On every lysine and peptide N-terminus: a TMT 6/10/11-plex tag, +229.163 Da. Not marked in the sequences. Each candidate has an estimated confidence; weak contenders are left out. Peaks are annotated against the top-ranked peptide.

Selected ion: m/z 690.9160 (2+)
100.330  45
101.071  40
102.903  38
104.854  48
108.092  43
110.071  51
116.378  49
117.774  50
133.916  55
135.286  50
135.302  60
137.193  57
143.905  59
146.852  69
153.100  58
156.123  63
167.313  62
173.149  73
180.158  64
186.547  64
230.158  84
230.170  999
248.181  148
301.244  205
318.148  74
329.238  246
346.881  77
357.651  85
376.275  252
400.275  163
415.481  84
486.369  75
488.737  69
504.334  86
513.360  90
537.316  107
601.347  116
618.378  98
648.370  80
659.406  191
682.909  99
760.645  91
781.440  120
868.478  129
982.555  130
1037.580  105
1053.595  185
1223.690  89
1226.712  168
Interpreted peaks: 376.275 [y(1) +K]; 504.334 [y(2) +Q]; 618.378 [y(3) +N]; 781.440 [y(4) +Y]; 868.478 [y(5) +S]; 329.238 [b(1) +V]; 400.275 [b(2) +A]; 513.360 [b(3) +L]; 601.347 [y(3)-NH3]; 301.244 [a(1)]; 101.071 [Q immonium]; 230.170 [tag ion]
Proposed sequence: VALSYNQK
Posterior probability: 99%
PTMs: only the fixed ones
Calculated monoisotopic mass: 1379.8178 Da
Precursor mass error: -0.3 ppm
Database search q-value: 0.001
Order not fixed by the main ion series: none

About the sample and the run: The sample comes from Canis lupus familiaris. Experimental condition: strain: MDCK-II. Digestion: trypsin. Recorded on Orbitrap Fusion Lumos.